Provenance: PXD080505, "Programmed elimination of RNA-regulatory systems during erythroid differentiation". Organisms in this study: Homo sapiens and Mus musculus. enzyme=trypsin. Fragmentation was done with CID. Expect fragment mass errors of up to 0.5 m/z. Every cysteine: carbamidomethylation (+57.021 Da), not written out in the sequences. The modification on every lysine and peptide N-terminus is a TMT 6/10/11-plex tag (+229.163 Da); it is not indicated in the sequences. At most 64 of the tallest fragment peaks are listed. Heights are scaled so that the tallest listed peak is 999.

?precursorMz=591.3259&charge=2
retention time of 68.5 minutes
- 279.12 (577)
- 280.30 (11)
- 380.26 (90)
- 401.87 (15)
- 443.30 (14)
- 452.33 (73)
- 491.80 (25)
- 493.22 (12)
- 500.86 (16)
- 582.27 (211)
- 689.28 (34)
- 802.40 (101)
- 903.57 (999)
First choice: SLAGMLTPY [high, 99%]
Formula: C51[13C]4H89N10[15N]O15S | Bonds covered: 3 of 8 | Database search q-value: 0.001 | Observed mass: 1180.637 Da | Termini: one end was not made by the enzyme | Order not shown by the fragments: S1-M5, P8-Y9
Interpreted peaks:
- 279.12 (577) [y2]
- 280.30 (11) [unassigned]
- 380.26 (90) [y3]
- 401.87 (15) [unassigned]
- 443.30 (14) [unassigned]
- 452.33 (73) [unassigned]
- 491.80 (25) [unassigned]
- 493.22 (12) [unassigned]
- 500.86 (16) [unassigned]
- 582.27 (211) [p-H2O(2+)]
- 689.28 (34) [b5]
- 802.40 (101) [b6]
- 903.57 (999) [b7]